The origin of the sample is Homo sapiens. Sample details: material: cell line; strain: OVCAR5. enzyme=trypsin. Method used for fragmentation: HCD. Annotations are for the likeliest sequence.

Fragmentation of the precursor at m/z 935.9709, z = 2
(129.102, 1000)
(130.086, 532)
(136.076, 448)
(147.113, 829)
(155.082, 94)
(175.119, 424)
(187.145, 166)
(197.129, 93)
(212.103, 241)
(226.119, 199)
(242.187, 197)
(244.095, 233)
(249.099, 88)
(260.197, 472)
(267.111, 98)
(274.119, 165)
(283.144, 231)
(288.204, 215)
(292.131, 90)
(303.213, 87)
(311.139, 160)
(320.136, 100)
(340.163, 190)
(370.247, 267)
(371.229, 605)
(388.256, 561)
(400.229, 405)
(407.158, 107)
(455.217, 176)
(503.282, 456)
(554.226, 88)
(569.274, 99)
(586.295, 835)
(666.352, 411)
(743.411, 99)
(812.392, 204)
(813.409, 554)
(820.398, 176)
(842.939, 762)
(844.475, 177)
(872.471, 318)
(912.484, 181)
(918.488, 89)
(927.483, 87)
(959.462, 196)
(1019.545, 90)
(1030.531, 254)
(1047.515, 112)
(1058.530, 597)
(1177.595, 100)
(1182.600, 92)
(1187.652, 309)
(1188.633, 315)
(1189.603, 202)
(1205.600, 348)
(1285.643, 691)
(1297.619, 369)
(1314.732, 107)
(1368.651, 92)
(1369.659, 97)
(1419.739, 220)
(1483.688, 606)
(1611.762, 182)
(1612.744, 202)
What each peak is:
129.102  y1-H2O
130.086  y1-NH3
136.076  Imm-Y
147.113  y1
242.187  y2-H2O
244.095  internal-DQ
260.197  y2
283.144  internal-FY-CO
311.139  internal-FY
370.247  y3-H2O
371.229  y3-NH3
388.256  y3
400.229  internal-DKR
407.158  internal-YDQ
503.282  y4
554.226  internal-FYDQ
569.274  b5-NH3
586.295  b5
666.352  y5
812.392  b7
813.409  y6
842.939  y13 2+
912.484  y7
959.462  b8
1030.531  a9
1058.530  b9
1177.595  a10
1205.600  b10
1285.643  y10
1368.651  b11
1369.659  b11 13C
1483.688  b12
1611.762  b13
Candidates:
1) ADKRDPEFVFYDQLK	99%
Modified residues: none
Theoretical neutral mass: 1869.9261 Da
Backbone bonds with an ion: 10 of 14
From protein: BOS complex subunit NCLN (NCLN, Q969V3)
Order not fixed by the main ion series: A1-D2, K3-D5, P6-E7